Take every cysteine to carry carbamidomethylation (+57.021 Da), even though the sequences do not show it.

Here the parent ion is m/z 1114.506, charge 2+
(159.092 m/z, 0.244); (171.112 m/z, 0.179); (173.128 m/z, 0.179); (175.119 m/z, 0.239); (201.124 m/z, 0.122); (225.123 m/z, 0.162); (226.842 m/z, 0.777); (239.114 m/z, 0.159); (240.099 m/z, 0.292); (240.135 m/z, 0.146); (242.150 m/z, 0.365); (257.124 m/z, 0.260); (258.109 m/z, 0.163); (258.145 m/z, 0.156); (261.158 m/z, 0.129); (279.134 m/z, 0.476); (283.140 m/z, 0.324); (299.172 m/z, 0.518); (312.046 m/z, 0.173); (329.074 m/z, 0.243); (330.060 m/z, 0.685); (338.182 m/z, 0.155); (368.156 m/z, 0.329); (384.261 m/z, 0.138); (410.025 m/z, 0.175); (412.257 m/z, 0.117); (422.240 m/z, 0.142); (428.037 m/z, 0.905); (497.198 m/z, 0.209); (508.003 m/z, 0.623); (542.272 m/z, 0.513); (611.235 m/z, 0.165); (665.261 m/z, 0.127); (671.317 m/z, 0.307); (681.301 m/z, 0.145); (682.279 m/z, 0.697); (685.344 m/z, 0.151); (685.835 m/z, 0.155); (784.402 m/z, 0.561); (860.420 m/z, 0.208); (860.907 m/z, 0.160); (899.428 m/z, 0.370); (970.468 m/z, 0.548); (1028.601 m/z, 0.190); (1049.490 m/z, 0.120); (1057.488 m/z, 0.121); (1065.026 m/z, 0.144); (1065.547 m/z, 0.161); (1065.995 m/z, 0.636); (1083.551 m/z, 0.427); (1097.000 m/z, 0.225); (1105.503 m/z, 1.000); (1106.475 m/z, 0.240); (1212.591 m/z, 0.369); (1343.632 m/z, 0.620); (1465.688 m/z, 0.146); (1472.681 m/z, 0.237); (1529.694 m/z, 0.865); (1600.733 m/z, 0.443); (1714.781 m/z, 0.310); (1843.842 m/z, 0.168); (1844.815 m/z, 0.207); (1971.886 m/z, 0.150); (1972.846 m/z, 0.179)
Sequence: QQQENAGEMELADLEGFYR
Estimated confidence: firm
Also possible: none found
Modifications: none
Bonds covered: 16 of 18
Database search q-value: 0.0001
Observed mass: 2226.997 Da
Order not shown by the fragments: G16-F17
Peak labels:
mz,ion
1105.503,precursor-H2O++
1529.694,y13
682.279,b6-NH3
1343.632,y11
784.402,y6
970.468,y8
542.272,y4
1600.733,y14
1083.551,y9
899.428,y7
1212.591,y10
368.156,b3-NH3
1714.781,y15
671.317,y5
240.099,b2-NH3
257.124,b2
175.119,y1
1472.681,y12
497.198,b4-NH3
1843.842,y16
611.235,b5-NH3
258.109,int. QE
1065.547,y9-H2O
239.114,b2-H2O
338.182,y2
1971.886,y17
681.301,b6-H2O

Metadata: The sample comes from Escherichia coli. Recorded for this sample: material: cells. Enzyme: trypsin. How were the ions fragmented? By HCD.